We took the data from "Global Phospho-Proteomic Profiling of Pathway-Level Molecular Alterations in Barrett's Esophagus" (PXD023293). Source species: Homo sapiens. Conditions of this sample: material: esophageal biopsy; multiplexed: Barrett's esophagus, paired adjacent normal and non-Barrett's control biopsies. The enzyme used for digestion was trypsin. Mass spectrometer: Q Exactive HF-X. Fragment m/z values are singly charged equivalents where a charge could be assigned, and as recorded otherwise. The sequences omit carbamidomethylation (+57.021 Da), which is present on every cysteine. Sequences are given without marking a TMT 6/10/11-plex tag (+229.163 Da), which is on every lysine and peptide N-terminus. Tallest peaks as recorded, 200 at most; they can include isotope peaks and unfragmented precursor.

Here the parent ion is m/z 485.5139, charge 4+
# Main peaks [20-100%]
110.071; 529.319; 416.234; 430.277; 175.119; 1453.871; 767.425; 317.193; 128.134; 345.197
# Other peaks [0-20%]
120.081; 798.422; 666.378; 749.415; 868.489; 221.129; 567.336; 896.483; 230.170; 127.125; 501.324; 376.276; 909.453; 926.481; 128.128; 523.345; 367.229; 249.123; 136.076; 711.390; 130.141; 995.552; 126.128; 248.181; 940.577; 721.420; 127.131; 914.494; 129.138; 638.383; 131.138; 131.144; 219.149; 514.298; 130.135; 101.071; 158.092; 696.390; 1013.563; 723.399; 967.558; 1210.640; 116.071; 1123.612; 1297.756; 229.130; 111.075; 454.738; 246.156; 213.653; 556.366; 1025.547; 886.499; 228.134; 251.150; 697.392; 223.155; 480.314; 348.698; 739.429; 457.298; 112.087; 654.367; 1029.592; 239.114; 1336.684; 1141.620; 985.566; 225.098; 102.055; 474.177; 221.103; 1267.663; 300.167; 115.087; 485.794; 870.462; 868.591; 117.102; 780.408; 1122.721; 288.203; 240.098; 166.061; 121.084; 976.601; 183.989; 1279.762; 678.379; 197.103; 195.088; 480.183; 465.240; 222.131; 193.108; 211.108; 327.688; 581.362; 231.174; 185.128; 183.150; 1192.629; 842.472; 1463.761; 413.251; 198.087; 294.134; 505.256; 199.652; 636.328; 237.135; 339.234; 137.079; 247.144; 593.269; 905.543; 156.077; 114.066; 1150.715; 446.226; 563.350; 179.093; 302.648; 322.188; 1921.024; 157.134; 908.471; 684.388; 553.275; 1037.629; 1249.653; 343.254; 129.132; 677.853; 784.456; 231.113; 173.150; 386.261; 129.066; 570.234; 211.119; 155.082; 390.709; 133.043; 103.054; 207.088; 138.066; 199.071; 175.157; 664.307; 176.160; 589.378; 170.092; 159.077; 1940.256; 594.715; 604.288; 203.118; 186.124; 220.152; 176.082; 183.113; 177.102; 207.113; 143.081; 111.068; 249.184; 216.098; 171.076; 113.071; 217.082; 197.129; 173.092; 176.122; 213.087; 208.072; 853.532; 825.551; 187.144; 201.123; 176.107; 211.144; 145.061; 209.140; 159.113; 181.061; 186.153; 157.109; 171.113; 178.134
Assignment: N[+0.9840]AIHTFVQSGSHLAAR 99%
Modifications: deamidation on N1 | Elemental formula: C82[13C]4H136N25[15N]O25 | Share of listed intensity explained: 73%
Assigned peaks: 101.071: Q immonium | 110.071: H immonium | 111.075: H immonium M+1 | 112.087: R-NH3 immonium | 115.087: internal AA-CO | 120.081: F immonium | 121.084: F immonium M+1 | 126.128: tag reporter | 127.125: tag reporter | 127.131: tag reporter | 128.128: tag reporter | 128.134: tag reporter | 129.132: tag reporter | 129.138: tag reporter | 130.135: tag reporter | 130.141: tag reporter | 131.138: tag reporter | 131.144: tag reporter | 143.081: internal AA | 145.061: internal SG | 157.109: y1-H2O | 157.134: internal AI-CO | 158.092: y1-NH3 | 175.119: y1 | 185.128: internal AI | 197.103: internal SH-CO | 198.087: internal QS-H2O | 207.088: internal SH-H2O | 211.119: internal HT-CO | 216.098: internal QS | 219.149: internal FV-CO | 220.152: internal FV-CO M+1 | 221.103: internal HT-H2O | 221.129: internal TF-CO | 222.131: internal TF-CO M+1 | 223.155: internal IH-CO | 225.098: internal SH | 228.134: internal VQ | 229.130: y2-NH3 | 230.170: tag ion | 231.113: internal TF-H2O | 231.174: tag ion M+1 | 239.114: internal HT | 246.156: y2 | 247.144: internal FV | 249.123: internal TF | 251.150: internal IH | 300.167: y3-NH3 | 317.193: y3 | 322.188: internal AIH | 327.688: y6++ | 345.197: b1 | 390.709: y8-H2O++ | 413.251: y4-NH3 | 416.234: b2 | 430.277: y4 | 454.738: y9-H2O++ | 501.324: a3 | 529.319: b3 | 567.336: y5 | 638.383: a4 | 654.367: y6 | 666.378: b4 | 677.853: b11-H2O++ | 711.390: y7 | 739.429: a5 | 749.415: b5-H2O | 767.425: b5 | 780.408: y8-H2O | 798.422: y8 | 886.499: a6 | 896.483: b6-H2O | 908.471: y9-H2O | 909.453: y9-NH3 | 914.494: b6 | 926.481: y9 | 985.566: a7 | 995.552: b7-H2O | 1013.563: b7 | 1025.547: y10 | 1123.612: b8-H2O | 1141.620: b8 | 1210.640: b9-H2O | 1267.663: b10-H2O